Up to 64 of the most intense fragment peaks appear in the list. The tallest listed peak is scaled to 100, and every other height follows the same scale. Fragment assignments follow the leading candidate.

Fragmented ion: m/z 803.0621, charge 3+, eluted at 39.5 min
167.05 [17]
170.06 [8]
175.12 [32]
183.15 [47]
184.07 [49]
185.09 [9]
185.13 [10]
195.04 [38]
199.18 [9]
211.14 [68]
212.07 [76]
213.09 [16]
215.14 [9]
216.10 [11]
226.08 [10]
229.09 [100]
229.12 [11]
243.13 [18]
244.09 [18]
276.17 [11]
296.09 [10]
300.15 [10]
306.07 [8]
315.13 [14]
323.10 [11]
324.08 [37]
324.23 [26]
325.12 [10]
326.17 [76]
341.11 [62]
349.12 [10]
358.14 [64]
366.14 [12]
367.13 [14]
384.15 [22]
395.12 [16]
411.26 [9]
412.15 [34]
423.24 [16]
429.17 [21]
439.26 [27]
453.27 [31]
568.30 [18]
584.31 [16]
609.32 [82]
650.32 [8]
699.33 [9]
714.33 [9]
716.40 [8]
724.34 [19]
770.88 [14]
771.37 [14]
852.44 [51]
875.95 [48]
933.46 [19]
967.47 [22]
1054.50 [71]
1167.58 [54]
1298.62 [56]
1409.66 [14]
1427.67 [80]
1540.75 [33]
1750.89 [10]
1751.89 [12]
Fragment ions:
- 175.12: y1+
- 276.17: y2+
- 423.24: y3+
- 609.32: y4+
- 724.34: y5+
- 852.44: y6+
- 967.47: y7+
- 1054.50: y8+
- 1167.58: y9+
- 1298.62: y10+
- 1427.67: y11+
- 714.33: y11++
- 1540.75: y12+
- 770.88: y12++
- 1750.89: y14+
- 875.95: y14++
- 933.46: y15++
- 229.09: b2+
- 358.14: b3+
- 429.17: b4+
- 1409.66: y11-H2O+
- 212.07: b2-NH3+
- 341.11: b3-NH3+
- 412.15: b4-NH3+
- 183.15: internal-PL-CO
- 185.09: internal-DP-CO
- 185.13: internal-AI
- 211.14: internal-PL
- 213.09: internal-DP
- 215.14: internal-IE-CO
- 216.10: internal-NE-CO
- 226.08: internal-NE-H2O
- 229.12: internal-ID
- 243.13: internal-IE
- 244.09: internal-NE
- 300.15: internal-AID
- 315.13: internal-NEA
- 324.23: internal-PLI
- 326.17: internal-IDP
- 439.26: internal-IDPL
- 453.27: internal-PLIE
- 771.37: y12++ 13C
- 1751.89: y14+ 13C
Best hit: NNEAIDPLIEMLSDKDWFTR
Assignment confidence: almost certain
Mods: none | Monoisotopic mass: 2406.1526 Da | Error: +4.9 ppm | Explained intensity: 81% | Bond coverage: 17 of 19 | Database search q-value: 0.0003 | Protein: HEAT repeat domain-containing protein (NITMOv2_1179, A0A0K2G9J4) | Residues: 202-221 | Precursor neutral mass: 2406.164 Da | Order taken from the database: P7-L8

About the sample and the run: Taxonomy: Nitrospira moscoviensis. Sample conditions: strain: M-1; genome: NZ_CP011801.1; material: cells; medium: NOB mineral salts medium with nitrite; setting: membrane bioreactor, steady state; extract: membrane protein fraction (DDM solubilised). Digestion protease: trypsin. Measured on Q Exactive.